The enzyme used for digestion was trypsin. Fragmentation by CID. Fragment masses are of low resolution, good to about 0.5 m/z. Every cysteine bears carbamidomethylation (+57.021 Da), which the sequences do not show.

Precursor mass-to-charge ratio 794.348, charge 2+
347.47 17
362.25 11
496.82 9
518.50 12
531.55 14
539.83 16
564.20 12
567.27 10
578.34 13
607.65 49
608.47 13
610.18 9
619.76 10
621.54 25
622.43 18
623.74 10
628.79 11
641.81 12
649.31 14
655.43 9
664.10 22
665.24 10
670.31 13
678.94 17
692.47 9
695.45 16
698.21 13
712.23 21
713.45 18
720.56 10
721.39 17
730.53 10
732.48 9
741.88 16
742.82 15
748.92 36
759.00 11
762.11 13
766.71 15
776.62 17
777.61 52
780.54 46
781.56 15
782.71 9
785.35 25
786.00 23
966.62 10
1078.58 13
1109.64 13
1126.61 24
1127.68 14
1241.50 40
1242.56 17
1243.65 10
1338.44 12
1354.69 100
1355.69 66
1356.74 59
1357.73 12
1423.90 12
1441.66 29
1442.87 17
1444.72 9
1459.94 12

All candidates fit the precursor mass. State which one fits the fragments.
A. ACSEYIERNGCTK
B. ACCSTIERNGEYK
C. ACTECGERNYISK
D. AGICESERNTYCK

C, which is ACTECGERNYISK.

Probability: 99%
Annotation: y3 (347.47), y11 2+ (678.94), y12 2+ (759.00), y6 (780.54), y6 13C (781.56), parent-H2O 2+ (785.35), y8 (966.62), b9 (1078.58), y9-NH3 (1109.64), y9 (1126.61), y9 13C (1127.68), b10 (1241.50), b10 13C (1242.56), b11 (1354.69), b11 13C (1355.69), y11 (1356.74), y11 13C (1357.73), b12 (1441.66)